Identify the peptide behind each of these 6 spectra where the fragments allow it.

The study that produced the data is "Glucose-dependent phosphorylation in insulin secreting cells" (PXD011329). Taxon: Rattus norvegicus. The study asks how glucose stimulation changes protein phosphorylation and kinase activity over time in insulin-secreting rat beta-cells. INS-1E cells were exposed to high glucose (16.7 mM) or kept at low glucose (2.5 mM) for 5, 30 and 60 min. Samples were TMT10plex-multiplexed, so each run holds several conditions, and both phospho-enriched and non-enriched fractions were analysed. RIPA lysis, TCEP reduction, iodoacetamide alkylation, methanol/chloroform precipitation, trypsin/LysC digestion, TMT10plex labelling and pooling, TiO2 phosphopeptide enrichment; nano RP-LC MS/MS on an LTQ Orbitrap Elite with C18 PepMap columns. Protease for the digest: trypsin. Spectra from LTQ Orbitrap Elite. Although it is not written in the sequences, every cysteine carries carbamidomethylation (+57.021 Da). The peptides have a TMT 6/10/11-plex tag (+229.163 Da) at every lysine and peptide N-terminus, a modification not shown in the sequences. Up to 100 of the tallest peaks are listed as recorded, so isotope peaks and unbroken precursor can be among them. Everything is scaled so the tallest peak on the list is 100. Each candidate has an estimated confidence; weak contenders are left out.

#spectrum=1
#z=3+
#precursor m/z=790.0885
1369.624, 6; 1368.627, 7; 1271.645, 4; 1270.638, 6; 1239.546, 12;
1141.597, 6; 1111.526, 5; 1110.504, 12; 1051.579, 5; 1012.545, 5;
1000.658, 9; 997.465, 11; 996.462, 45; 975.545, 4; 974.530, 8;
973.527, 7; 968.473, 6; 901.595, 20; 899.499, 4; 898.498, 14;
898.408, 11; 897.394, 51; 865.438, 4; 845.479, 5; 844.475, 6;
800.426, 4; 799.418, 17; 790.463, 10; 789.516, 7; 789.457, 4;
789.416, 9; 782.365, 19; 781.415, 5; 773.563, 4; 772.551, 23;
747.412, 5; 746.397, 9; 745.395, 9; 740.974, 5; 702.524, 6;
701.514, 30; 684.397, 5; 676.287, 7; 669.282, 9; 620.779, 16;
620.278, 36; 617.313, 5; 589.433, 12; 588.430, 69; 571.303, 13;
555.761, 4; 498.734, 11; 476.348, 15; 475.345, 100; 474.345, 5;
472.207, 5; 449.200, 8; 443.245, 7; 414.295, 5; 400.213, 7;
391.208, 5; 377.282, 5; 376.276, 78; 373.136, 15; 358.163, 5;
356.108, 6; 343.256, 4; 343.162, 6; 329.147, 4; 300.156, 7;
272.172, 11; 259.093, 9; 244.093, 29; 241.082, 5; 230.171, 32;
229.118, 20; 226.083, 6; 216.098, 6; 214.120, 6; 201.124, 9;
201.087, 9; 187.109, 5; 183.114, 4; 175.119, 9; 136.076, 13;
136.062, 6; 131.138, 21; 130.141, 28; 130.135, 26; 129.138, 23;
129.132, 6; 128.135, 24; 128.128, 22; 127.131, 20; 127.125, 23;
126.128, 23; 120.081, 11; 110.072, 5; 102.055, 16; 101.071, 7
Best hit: GSS[Phospho]QLDVNEEVEALIVK (70%) / GS[Phospho]SQLDVNEEVEALIVK (30%)
These differ only in where the modification sits.
Marked peaks (first sequence):
ion	m/z
y1	376.28
y2	475.35
y3	588.43
y4	701.51
y5	772.55
y6	901.60
y7	1000.66
b4	669.28
b5	782.37
b6	897.39
b7	996.46
b8	1110.50
b9	1239.55
b3-H3PO4	443.25
b4-H3PO4	571.30
b6-H3PO4	799.42
a7	968.47
int EA	201.09
int LD-CO	201.12
int VN	214.12
int NE-CO	216.10
int NE-H2O	226.08
int LD	229.12
int EE-H2O	241.08
int NE	244.09
int EE	259.09
int VEA	300.16
int DVN	329.15
int VNE	343.16
int EEV	358.16
int NEE	373.14
int VNEE	472.21
Q immonium	101.07
E immonium	102.06
intact tag	230.17
tag reporter	126.13
tag reporter	127.13
tag reporter	127.13
tag reporter	128.13
tag reporter	128.14
tag reporter	129.13
tag reporter	129.14
tag reporter	130.14
tag reporter	130.14
tag reporter	131.14
y1 isotope	377.28
y2 isotope	476.35
y3 isotope	589.43
b6-H3PO4 isotope	800.43
b7 isotope	997.47

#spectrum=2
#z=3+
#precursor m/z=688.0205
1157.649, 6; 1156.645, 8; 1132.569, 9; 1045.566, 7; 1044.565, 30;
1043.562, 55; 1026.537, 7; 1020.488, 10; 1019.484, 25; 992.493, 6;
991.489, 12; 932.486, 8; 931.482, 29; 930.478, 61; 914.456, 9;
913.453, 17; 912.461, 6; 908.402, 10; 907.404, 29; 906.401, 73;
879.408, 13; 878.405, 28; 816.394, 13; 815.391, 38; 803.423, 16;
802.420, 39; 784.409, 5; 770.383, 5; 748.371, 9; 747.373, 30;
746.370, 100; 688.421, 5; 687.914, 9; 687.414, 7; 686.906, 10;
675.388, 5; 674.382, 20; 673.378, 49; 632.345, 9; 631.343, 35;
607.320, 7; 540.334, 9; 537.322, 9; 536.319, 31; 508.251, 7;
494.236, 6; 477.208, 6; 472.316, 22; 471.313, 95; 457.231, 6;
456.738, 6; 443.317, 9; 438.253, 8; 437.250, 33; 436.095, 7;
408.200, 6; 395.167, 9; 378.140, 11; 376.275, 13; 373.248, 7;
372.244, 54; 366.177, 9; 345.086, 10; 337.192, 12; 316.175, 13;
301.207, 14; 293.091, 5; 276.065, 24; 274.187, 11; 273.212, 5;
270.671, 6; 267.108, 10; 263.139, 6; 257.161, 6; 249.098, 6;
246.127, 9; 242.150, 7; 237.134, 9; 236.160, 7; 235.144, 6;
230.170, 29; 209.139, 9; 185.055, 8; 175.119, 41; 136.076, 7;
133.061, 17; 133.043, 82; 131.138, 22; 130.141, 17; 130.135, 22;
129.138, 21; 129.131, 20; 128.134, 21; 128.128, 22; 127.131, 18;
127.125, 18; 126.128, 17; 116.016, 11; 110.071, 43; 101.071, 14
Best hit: AAVCDCILQEHVYVR (99%)
Modified residues: only the fixed ones
Chemical formula: C86[13C]4H145N24[15N]O26S2
Marked peaks:
ion	m/z
y1	175.12
y2	274.19
y3	437.25
y4	536.32
y5	673.38
y5 2+	337.19
y6	802.42
y7	930.48
y8	1043.56
y9	1156.65
b1	301.21
b2	372.24
b3	471.31
b4	631.34
b5	746.37
b6	906.40
b7	1019.48
b8	1132.57
y2-NH3	257.16
y6-H2O	784.41
y7-H2O	912.46
y7-NH3	913.45
y7-H2O 2+	456.74
y7-NH3 2+	457.23
y8-NH3	1026.54
a1	273.21
a3	443.32
a6	878.41
a7	991.49
int HV-CO	209.14
int VY-CO	235.14
int HV	237.13
int LQ	242.15
int EH-H2O	249.10
int VY	263.14
int EH	267.11
int CD	276.07
int EHV	366.18
int QEH	395.17
int CDC	436.10
int QEHV	494.24
int LQEH	508.25
Q immonium	101.07
H immonium	110.07
C(cam) immonium	133.04
Y immonium	136.08
intact tag	230.17
tag reporter	126.13
tag reporter	127.13
tag reporter	127.13
tag reporter	128.13
tag reporter	128.13
tag reporter	129.13
tag reporter	129.14
tag reporter	130.14
tag reporter	130.14
tag reporter	131.14
b2 isotope	373.25
y3 isotope	438.25
b3 isotope	472.32
y4 isotope	537.32
b4 isotope	632.35
y5 isotope	674.38
y5 2nd isotope	675.39
b5 isotope	747.37
b5 2nd isotope	748.37
y6 isotope	803.42
a6 isotope	879.41
b6 isotope	907.40
b6 2nd isotope	908.40
y7-NH3 isotope	914.46
y7 isotope	931.48
y7 2nd isotope	932.49
a7 isotope	992.49
b7 isotope	1020.49
y8 isotope	1044.57
y8 2nd isotope	1045.57
y9 isotope	1157.65

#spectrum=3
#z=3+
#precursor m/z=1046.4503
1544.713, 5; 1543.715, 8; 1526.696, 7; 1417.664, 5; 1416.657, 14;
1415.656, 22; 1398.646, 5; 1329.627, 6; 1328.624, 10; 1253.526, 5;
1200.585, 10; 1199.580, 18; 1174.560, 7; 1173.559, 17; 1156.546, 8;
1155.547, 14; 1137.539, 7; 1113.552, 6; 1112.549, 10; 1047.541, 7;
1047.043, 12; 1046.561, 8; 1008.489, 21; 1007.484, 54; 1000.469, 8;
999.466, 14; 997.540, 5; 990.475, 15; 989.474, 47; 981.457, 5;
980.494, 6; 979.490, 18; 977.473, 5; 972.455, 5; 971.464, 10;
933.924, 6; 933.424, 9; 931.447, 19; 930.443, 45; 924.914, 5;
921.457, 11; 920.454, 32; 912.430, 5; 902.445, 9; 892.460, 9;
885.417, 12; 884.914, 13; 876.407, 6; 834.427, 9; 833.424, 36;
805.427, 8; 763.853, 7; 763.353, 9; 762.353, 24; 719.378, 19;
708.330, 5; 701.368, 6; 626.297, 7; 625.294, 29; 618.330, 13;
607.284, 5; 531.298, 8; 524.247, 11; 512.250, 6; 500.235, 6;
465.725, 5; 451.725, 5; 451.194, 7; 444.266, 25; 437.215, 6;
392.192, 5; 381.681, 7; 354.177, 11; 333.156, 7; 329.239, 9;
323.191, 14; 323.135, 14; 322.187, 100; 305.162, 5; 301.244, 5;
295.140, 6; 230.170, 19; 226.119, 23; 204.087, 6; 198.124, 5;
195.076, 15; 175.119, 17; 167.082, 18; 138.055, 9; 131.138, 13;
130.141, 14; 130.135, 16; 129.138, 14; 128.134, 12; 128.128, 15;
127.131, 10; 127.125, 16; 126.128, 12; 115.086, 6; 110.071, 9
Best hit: VDSSTNSSPS[Phospho]PQQSESLS[Phospho]PAHTSDFR (95%)
Modified residues: phosphorylation on S10 and phosphorylation on S18
Chemical formula: C120[13C]4H196N35[15N]O55P2
Marked peaks:
ion	m/z
y1	175.12
y2	322.19
y3	437.22
y4	524.25
y5	625.29
y6	762.35
y6 2+	381.68
y8	930.44
y8 2+	465.73
b1	329.24
b2	444.27
b3	531.30
b4	618.33
b5	719.38
b6	833.42
b7	920.45
b8	1007.48
y2-NH3	305.16
y5-H2O	607.28
y8-H2O	912.43
y9-H3PO4	999.47
y9-H3PO4 2+	500.24
y10-H3PO4	1112.55
y11-H3PO4	1199.58
y12-H3PO4	1328.62
y13-H3PO4	1415.66
y13-H3PO4 2+	708.33
y14-H3PO4	1543.72
y16-H3PO4 2+	884.91
b5-H2O	701.37
b7-H2O	902.45
b8-H2O	989.47
b10-H3PO4	1173.56
b10-H2O	1253.53
a1	301.24
a6	805.43
a7	892.46
a8	979.49
int PQ-CO	198.12
int PQ	226.12
int PQQ	354.18
H immonium	110.07
intact tag	230.17
tag reporter	126.13
tag reporter	127.13
tag reporter	127.13
tag reporter	128.13
tag reporter	128.13
tag reporter	129.14
tag reporter	130.14
tag reporter	130.14
tag reporter	131.14
y2 isotope	323.19
y5 isotope	626.30
y6 isotope	763.35
b6 isotope	834.43
y16-H3PO4 2+ isotope	885.42
b7 isotope	921.46
y8 isotope	931.45
a8 isotope	980.49
b8-H2O isotope	990.48
y9-H3PO4 isotope	1000.47
b8 isotope	1008.49
y10-H3PO4 isotope	1113.55
b10-H3PO4 isotope	1174.56
y11-H3PO4 isotope	1200.59
y12-H3PO4 isotope	1329.63
y13-H3PO4 isotope	1416.66
y13-H3PO4 2nd isotope	1417.66
y14-H3PO4 isotope	1544.71

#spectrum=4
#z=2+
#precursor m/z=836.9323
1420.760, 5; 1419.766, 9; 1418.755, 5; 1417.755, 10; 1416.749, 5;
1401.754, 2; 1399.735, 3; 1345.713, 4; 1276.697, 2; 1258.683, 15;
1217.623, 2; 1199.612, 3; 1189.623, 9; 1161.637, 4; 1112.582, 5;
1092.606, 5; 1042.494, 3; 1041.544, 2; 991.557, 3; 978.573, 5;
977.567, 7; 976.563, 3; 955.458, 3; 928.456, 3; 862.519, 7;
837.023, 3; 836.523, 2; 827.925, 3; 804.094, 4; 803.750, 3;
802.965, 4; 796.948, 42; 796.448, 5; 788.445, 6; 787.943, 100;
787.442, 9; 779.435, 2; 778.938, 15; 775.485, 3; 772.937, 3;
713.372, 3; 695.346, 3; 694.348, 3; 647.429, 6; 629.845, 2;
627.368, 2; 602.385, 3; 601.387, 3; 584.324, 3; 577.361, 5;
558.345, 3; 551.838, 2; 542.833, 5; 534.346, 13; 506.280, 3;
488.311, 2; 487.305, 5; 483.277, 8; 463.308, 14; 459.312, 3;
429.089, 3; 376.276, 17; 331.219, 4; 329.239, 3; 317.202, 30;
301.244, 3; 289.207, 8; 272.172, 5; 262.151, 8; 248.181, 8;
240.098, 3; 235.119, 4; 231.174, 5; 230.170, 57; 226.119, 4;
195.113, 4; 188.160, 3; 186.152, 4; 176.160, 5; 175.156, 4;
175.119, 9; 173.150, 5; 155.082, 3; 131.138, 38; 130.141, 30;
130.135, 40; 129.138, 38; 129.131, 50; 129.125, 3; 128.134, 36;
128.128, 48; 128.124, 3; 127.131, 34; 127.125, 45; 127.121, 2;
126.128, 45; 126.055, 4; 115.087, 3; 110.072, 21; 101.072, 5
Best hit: SPS[Phospho]TESQLASK (98%)
Modified residues: phosphorylation on S3
Chemical formula: C62[13C]8H120N15[15N]2O27P
Marked peaks:
ion	m/z
y1	376.28
y2	463.31
y3	534.35
y4	647.43
y5	775.49
y6	862.52
y7	991.56
y8	1092.61
b1	317.20
y9-H3PO4	1161.64
y10-H3PO4	1258.68
y10-H3PO4 2+	629.85
b3-H3PO4	483.28
b4-H3PO4	584.32
b5-H3PO4	713.37
b7-H3PO4	928.46
b8-H3PO4	1041.54
b9-H3PO4	1112.58
b10-H3PO4	1199.61
a1	289.21
precursor-H3PO4 2+	787.94
precursor-H2O 2+	827.93
Q immonium	101.07
intact tag	230.17
tag reporter	126.13
tag reporter	127.12
tag reporter	127.13
tag reporter	127.13
tag reporter	128.12
tag reporter	128.13
tag reporter	128.13
tag reporter	129.13
tag reporter	129.13
tag reporter	129.14
tag reporter	130.14
tag reporter	130.14
tag reporter	131.14
intact tag isotope	231.17
precursor-H3PO4 2+ isotope	788.45

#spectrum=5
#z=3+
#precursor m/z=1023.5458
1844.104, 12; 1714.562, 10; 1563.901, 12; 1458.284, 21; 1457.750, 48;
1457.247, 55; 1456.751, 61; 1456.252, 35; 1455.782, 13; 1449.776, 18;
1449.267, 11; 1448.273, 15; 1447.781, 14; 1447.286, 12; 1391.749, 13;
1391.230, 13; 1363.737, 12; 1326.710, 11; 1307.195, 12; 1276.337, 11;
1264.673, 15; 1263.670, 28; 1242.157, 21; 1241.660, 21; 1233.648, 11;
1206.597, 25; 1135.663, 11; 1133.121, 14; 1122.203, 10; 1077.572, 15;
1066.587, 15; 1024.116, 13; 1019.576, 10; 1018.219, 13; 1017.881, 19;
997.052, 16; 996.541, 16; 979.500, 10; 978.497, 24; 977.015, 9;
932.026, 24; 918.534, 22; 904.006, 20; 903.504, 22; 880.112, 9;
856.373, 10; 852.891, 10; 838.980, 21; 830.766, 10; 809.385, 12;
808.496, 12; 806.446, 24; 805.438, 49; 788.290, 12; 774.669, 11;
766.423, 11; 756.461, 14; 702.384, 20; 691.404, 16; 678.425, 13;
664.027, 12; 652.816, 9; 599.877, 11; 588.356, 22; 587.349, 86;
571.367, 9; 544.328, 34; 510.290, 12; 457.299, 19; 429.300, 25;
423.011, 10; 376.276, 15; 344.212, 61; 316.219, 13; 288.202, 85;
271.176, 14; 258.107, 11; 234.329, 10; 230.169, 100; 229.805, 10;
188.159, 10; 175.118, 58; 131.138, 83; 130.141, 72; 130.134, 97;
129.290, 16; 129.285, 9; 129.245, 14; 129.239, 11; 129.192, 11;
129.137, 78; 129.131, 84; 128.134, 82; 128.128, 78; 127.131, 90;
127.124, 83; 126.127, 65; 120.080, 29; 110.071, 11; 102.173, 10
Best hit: NLSFNITEDELKEVFEDAVEIR (99%)
Modified residues: only the fixed ones
Chemical formula: C131[13C]8H220N30[15N]2O45
Marked peaks:
ion	m/z
y1	175.12
y2	288.20
y5	587.35
y6	702.38
y8	978.50
y9	1077.57
y10	1206.60
y12 2+	838.98
y13 2+	903.50
b1	344.21
b2	457.30
b3	544.33
b4	691.40
b5	805.44
b6	918.53
b7	1019.58
b9	1263.67
b12 2+	932.03
b13 2+	996.54
b17 2+	1241.66
b19 2+	1326.71
b20 2+	1391.23
y2-NH3	271.18
a1	316.22
a2	429.30
precursor-NH3 3+	1017.88
F immonium	120.08
tag reporter	126.13
tag reporter	127.12
tag reporter	127.13
tag reporter	128.13
tag reporter	128.13
tag reporter	129.13
tag reporter	129.14
tag reporter	130.13
tag reporter	130.14
tag reporter	131.14
y5 isotope	588.36
b5 isotope	806.45
y13 2+ isotope	904.01
y8 isotope	979.50
b13 2+ isotope	997.05
precursor-NH3 3+ isotope	1018.22
b17 2+ isotope	1242.16
b9 isotope	1264.67

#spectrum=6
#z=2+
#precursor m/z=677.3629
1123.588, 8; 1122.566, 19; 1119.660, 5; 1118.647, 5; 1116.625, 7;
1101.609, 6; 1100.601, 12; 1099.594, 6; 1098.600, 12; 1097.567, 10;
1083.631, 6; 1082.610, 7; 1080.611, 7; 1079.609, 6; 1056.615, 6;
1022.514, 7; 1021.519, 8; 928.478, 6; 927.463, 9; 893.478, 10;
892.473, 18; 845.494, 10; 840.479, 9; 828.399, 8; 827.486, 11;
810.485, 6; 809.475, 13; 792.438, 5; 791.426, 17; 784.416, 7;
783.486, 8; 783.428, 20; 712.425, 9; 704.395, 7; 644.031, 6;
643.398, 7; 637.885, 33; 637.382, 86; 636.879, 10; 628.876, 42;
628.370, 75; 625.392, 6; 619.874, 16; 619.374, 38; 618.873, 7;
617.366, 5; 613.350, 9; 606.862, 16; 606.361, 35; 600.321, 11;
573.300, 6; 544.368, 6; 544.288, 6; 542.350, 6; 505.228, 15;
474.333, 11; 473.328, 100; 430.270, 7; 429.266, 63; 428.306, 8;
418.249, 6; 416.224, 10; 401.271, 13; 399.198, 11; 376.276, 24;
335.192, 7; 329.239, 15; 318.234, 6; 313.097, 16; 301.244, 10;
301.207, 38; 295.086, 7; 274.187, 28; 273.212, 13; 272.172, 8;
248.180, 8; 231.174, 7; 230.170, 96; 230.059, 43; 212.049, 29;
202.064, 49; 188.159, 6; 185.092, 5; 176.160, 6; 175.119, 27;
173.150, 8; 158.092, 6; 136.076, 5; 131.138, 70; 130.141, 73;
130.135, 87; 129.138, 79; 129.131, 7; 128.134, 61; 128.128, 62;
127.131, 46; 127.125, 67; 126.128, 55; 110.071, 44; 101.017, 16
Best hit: AQPSTS[Phospho]PK (95%) / AQPST[Phospho]SPK (5%)
These differ only in where the modification sits.
Modified residues: phosphorylation on S6
Chemical formula: C50[13C]8H99N12[15N]2O20P
Marked peaks (first sequence):
ion	m/z
y1	376.28
y2	473.33
y5	828.40
b1	301.21
b2	429.27
b4	613.35
y3-H3PO4	542.35
y4-H3PO4	643.40
y6-H3PO4	827.49
a1	273.21
a2	401.27
precursor-H3PO4 2+	628.37
intact tag	230.17
tag reporter	126.13
tag reporter	127.13
tag reporter	127.13
tag reporter	128.13
tag reporter	128.13
tag reporter	129.13
tag reporter	129.14
tag reporter	130.14
tag reporter	130.14
tag reporter	131.14
intact tag isotope	231.17
b2 isotope	430.27
y2 isotope	474.33
precursor-H3PO4 2+ isotope	628.88